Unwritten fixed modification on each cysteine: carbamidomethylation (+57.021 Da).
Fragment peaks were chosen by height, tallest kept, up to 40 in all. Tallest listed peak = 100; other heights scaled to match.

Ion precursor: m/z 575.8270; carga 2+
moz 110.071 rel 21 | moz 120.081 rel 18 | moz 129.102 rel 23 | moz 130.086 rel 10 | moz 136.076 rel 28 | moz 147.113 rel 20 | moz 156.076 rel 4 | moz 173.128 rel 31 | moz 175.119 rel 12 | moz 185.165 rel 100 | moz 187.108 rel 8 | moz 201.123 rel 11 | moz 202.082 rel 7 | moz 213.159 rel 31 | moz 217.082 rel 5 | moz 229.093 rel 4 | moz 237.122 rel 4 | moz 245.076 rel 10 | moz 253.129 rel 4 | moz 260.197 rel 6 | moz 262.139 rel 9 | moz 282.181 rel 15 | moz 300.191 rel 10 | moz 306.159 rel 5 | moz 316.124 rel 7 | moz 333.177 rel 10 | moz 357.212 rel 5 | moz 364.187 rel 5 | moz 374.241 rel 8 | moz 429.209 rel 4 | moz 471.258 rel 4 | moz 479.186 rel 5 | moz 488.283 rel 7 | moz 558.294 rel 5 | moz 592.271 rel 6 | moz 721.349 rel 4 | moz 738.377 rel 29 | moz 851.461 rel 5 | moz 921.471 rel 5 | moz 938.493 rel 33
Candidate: LVSLYSNNLK - 0.99
Modifications: none
Theoretical neutral mass: 1149.6394 Da
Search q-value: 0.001
Observed mass: 1149.639 Da
Order taken from the database: L1-V2, Y5-S6
Annotated peaks:
129.102: y1-H2O
130.086: y1-NH3
136.076: immonium Y
147.113: y1
173.128: int. SL-CO
185.165: a2
187.108: int. VS
201.123: int. SL
202.082: int. SN
213.159: b2
229.093: int. NN
260.197: y2
282.181: b3-H2O
300.191: b3
316.124: int. SNN
357.212: y3-NH3
364.187: int. SLY
374.241: y3
429.209: int. SNNL
471.258: y4-NH3
479.186: int. YSNN
488.283: y4
721.349: y6-NH3
738.377: y6
851.461: y7
921.471: y8-NH3
938.493: y8

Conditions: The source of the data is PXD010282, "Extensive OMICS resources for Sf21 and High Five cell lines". The study's record names Spodoptera frugiperda and Trichoplusia ni. Experimental condition: strain: Sf21; material: cells; extract: tryptic peptides, high pH reversed-phase prefractionated; method: MaxQuant Andromeda peak list, HCD FTMS. The protease here was trypsin. Processing: isotope clusters collapsed and converted to charge 1; other peaks left as measured.